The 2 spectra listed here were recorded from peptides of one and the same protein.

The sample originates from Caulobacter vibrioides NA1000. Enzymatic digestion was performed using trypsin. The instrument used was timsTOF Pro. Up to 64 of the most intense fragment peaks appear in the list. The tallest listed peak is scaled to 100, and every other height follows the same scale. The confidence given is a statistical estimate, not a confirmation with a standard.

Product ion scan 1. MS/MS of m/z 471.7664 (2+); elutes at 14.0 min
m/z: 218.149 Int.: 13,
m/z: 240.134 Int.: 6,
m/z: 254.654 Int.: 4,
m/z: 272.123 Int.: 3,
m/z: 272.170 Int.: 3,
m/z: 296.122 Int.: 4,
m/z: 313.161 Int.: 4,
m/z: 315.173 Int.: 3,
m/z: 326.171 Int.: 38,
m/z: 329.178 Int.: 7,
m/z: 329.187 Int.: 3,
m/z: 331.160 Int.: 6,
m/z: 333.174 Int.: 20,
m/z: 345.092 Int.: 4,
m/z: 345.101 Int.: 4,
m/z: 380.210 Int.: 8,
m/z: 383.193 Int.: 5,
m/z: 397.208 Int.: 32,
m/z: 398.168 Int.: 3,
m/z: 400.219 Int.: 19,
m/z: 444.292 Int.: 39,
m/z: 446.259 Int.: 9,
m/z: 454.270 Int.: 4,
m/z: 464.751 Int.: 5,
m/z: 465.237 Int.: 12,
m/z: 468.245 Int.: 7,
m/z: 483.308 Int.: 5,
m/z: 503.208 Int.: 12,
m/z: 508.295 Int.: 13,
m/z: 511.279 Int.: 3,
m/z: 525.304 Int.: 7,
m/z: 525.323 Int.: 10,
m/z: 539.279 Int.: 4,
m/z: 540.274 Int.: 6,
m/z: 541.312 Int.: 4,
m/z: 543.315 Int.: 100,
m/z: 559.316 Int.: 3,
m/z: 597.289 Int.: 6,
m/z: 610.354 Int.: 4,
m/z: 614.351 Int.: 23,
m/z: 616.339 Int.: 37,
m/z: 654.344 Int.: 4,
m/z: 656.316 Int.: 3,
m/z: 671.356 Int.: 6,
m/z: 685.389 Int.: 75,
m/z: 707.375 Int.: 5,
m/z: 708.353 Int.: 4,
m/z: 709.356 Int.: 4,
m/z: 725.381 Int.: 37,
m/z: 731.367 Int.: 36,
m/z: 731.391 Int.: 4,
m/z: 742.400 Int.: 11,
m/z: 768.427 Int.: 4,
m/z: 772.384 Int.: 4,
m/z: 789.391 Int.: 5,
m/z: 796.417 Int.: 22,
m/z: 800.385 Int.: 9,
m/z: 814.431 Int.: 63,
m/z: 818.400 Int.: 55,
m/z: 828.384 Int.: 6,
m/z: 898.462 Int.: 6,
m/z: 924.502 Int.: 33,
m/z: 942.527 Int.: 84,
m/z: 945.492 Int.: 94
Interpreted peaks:
- y2, 218.149
- y3, 333.174
- y4, 446.259
- y5, 543.315
- y6, 614.351
- y7, 685.389
- y8, 814.431
- b3, 329.178
- b4, 400.219
- b6, 610.354
- b7, 725.381
- b8, 796.417
- y5-H2O, 525.304
- b2-H2O, 240.134
- b4-NH3, 383.193
- b7-H2O, 707.375
- b7-NH3, 708.353
- a8, 768.427
- p, 942.527
- int. EAA, 272.123
- int. PLD, 326.171
- int. APLD, 397.208
First choice: KEAAPLDAK
Confidence: 99%
Runners-up: none

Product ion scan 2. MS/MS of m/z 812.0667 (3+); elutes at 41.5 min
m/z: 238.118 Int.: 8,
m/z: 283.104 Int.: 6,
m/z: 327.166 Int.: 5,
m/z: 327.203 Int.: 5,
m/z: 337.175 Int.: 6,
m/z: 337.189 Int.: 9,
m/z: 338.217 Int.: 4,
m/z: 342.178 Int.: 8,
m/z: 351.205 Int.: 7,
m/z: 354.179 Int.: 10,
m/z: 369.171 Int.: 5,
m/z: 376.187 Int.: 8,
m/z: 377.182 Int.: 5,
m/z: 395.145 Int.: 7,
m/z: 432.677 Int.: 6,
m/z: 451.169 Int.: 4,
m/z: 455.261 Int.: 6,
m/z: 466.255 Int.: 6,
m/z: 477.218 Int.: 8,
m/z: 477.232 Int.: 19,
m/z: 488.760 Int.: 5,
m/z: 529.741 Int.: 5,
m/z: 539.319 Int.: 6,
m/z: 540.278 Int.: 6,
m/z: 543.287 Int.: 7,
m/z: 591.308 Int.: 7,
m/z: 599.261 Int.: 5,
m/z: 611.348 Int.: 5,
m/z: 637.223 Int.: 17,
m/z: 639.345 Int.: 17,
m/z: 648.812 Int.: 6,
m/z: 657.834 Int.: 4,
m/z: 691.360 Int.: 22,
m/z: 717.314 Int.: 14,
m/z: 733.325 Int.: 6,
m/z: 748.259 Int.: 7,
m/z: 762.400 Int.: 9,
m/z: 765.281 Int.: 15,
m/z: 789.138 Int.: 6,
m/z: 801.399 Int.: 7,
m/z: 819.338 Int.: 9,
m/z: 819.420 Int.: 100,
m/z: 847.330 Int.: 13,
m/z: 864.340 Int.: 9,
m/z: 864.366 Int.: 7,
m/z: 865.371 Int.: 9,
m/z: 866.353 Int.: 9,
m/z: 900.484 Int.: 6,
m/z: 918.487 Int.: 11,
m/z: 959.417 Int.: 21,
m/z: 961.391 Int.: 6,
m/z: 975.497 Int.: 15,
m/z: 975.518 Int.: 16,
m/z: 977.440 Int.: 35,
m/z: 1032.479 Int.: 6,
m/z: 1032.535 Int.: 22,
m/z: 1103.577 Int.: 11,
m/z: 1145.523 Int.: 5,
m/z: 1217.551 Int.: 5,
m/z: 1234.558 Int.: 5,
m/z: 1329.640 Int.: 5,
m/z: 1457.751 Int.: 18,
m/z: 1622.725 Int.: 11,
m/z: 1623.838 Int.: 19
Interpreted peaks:
- y4, 376.187
- y5, 477.232
- y7, 691.360
- y8, 762.400
- y9, 819.420
- y10, 918.487
- y11, 975.518
- y12, 1032.535
- y13, 1103.577
- y17, 1457.751
- b5, 637.223
- b6, 765.281
- b7, 864.366
- b8, 977.440
- b10, 1145.523
- y7-H2O^2, 337.175
- y9-H2O, 801.399
- y10-H2O, 900.484
- y13-H2O^2, 543.287
- b6-NH3, 748.259
- b7-NH3, 847.330
- b8-H2O, 959.417
- int. NQV, 342.178
- int. NQVI, 455.261
First choice: MDFENQVIPASVAGGVGATLTN[Deamidated]GGK
Confidence: 95%
Runners-up: none

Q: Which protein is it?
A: TonB-dependent receptor (CCNA_00138, A0A0H3C625).

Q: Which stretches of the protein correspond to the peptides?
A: KEAAPLDAK (33-41), MDFENQVIPASVAGGVGATLTNGGK (538-562).

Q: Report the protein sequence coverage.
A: 34/730 residues (5%).